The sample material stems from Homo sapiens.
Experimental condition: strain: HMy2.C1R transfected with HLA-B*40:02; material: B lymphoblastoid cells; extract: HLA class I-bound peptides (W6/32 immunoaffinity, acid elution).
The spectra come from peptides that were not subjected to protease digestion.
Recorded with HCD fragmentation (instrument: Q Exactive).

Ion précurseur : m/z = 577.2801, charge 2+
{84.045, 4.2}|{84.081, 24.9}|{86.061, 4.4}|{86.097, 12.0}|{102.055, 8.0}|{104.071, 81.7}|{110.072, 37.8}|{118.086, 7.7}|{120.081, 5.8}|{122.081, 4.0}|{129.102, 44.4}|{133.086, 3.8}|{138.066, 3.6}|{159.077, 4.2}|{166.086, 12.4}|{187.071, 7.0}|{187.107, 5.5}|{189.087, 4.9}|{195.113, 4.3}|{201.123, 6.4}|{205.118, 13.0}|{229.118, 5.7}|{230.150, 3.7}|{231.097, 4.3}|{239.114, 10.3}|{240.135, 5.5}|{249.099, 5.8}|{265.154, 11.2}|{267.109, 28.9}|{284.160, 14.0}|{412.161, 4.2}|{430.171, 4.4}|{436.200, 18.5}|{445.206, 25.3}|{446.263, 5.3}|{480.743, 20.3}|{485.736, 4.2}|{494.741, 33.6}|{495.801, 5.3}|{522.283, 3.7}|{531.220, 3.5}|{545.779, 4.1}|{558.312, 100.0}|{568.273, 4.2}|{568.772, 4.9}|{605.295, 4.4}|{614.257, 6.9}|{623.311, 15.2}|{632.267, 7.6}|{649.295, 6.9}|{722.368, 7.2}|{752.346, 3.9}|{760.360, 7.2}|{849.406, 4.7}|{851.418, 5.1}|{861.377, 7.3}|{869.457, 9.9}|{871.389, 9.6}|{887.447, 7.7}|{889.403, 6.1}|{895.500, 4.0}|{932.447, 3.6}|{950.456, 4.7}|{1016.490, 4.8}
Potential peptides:
  HEYTTKEVF, 99%
Modified residues: none | Formula: C53H76N12O17 | Monoisotopic mass: 1152.5451 Da | Precursor mass error: +0.4 ppm | Backbone bonds with an ion: 8 of 8 | From protein: DNA topoisomerase I, mitochondrial (TOP1MT, Q969P6) | Residues: 102-110 | Measured neutral mass: 1152.546 Da | Order not fixed by the main ion series: none
Explained peaks:
{84.045, 4.2} = E-H2O immonium|{84.081, 24.9} = K-NH3 immonium|{86.061, 4.4} = none|{86.097, 12.0} = none|{102.055, 8.0} = E immonium|{104.071, 81.7} = none|{110.072, 37.8} = H immonium|{118.086, 7.7} = none|{120.081, 5.8} = F immonium|{122.081, 4.0} = none|{129.102, 44.4} = none|{133.086, 3.8} = none|{138.066, 3.6} = none|{159.077, 4.2} = none|{166.086, 12.4} = y1+|{187.071, 7.0} = none|{187.107, 5.5} = none|{189.087, 4.9} = none|{195.113, 4.3} = none|{201.123, 6.4} = none|{205.118, 13.0} = none|{229.118, 5.7} = none|{230.150, 3.7} = none|{231.097, 4.3} = none|{239.114, 10.3} = a2+|{240.135, 5.5} = none|{249.099, 5.8} = b2-H2O+|{265.154, 11.2} = y2+|{267.109, 28.9} = b2+|{284.160, 14.0} = none|{412.161, 4.2} = b3-H2O+|{430.171, 4.4} = b3+|{436.200, 18.5} = b7-H2O++|{445.206, 25.3} = b7++|{446.263, 5.3} = none|{480.743, 20.3} = none|{485.736, 4.2} = b8-H2O++|{494.741, 33.6} = b8++|{495.801, 5.3} = none|{522.283, 3.7} = none|{531.220, 3.5} = b4+|{545.779, 4.1} = none|{558.312, 100.0} = none|{568.273, 4.2} = parent-H2O++|{568.772, 4.9} = parent-NH3++|{605.295, 4.4} = none|{614.257, 6.9} = b5-H2O+|{623.311, 15.2} = none|{632.267, 7.6} = b5+|{649.295, 6.9} = none|{722.368, 7.2} = none|{752.346, 3.9} = none|{760.360, 7.2} = b6+|{849.406, 4.7} = none|{851.418, 5.1} = none|{861.377, 7.3} = none|{869.457, 9.9} = none|{871.389, 9.6} = b7-H2O+|{887.447, 7.7} = y7+|{889.403, 6.1} = b7+|{895.500, 4.0} = none|{932.447, 3.6} = none|{950.456, 4.7} = none|{1016.490, 4.8} = y8+